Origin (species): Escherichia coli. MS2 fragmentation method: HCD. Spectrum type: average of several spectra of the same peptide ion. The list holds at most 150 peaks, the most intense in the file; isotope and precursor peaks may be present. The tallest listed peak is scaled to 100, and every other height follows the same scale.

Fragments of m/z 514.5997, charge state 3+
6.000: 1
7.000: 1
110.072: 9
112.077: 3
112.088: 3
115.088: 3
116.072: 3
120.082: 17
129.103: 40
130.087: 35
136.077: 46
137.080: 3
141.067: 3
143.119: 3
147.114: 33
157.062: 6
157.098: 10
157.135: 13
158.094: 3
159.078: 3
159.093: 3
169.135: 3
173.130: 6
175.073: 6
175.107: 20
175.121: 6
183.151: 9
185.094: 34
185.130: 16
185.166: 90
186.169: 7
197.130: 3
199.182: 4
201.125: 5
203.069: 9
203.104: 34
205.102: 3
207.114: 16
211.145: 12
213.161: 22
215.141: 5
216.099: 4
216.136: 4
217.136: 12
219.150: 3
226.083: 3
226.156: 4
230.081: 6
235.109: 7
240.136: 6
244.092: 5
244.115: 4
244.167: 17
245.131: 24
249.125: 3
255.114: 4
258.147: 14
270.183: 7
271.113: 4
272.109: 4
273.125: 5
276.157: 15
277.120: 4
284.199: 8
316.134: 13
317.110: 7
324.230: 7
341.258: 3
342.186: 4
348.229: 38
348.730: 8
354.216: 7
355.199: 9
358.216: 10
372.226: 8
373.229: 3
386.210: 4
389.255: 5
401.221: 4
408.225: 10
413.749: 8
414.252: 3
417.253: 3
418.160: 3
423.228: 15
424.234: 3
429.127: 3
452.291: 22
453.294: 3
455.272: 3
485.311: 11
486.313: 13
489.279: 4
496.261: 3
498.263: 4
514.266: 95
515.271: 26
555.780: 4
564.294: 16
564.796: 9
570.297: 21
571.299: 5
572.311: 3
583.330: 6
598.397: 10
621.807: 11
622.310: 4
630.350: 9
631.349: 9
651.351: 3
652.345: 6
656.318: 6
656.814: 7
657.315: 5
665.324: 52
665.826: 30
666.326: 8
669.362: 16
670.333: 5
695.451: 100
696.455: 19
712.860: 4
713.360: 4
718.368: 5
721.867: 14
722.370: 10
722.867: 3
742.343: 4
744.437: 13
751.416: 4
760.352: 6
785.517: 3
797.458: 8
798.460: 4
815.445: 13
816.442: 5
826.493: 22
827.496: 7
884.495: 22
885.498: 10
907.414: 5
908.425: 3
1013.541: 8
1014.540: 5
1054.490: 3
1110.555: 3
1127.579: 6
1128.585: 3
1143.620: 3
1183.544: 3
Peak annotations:
147.114: y1
276.157: y2
423.228: y3
570.297: y4
669.362: y5
797.458: y6
884.495: y7
1013.541: y8
1127.579: y9
564.294: y9++
621.807: y10++
665.324: y11++
721.867: y12++
213.161: b2
129.103: y1-H2O
130.087: y1-NH3
258.147: y2-H2O
651.351: y5-H2O
652.345: y5-NH3
498.263: y8-H2O++
1110.555: y9-NH3
555.780: y9-NH3++
656.318: y11-H2O++
656.814: y11-NH3++
712.860: y12-H2O++
185.166: a2
317.110: internal SDN
120.082: F immonium
186.169: a2 isotope
424.234: y3 isotope
564.796: y9++ isotope
571.299: y4 isotope
572.311: y4 2nd isotope
622.310: y10++ isotope
657.315: y11-NH3++ isotope
665.826: y11++ isotope
666.326: y11++ 2nd isotope
713.360: y12-H2O++ isotope
722.370: y12++ isotope
722.867: y12++ 2nd isotope
798.460: y6 isotope
885.498: y7 isotope
1014.540: y8 isotope
1128.585: y9 isotope
Match: VLSDNESKVFFEK (0.99)
Modifications: none | Share of listed intensity explained: 37% | Order taken from the database: none